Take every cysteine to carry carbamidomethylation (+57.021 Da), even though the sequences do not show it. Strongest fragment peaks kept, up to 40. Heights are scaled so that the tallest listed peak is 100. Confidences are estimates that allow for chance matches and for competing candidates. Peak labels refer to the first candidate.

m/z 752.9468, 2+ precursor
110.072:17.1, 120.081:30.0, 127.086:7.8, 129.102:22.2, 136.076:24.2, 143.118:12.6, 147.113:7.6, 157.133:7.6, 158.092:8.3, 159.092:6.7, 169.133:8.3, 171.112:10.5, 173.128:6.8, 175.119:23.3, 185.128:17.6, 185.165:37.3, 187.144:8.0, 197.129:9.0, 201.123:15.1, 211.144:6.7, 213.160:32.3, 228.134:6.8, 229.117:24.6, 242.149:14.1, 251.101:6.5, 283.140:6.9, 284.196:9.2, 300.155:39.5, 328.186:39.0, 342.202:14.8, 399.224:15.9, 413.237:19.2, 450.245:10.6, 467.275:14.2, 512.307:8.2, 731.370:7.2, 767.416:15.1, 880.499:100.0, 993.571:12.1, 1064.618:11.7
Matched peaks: {"y8": 880.499, "y10 +AI": 1064.618, "b2 +VL": 213.160, "b3 +D": 328.186, "b5 +LA": 512.307, "y2-18": 242.149, "y3-17": 300.155, "a2": 185.165, "int(LA-28)": 157.133, "int(PV-28)": 169.133, "int(LA)": 185.128, "int(PV)": 197.129, "int(LD-28)": 201.123, "int(IP)": 211.144, "int(LD)": 229.117, "int(PGQ)": 283.140, "int(LDL)": 342.202, "int(LDLA)": 413.237}
Putative IDs:
  VLDLAIPVNRPGQL, doubtful, 30%
  VLDLAIPVNRPGQI, doubtful, 30%
  VLDLALPVNRPGQL, doubtful, 30%
  something unlisted, doubtful, 10%
Neutral mass: 1503.879 Da

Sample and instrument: Protease used: trypsin. Fragmentation was done with HCD.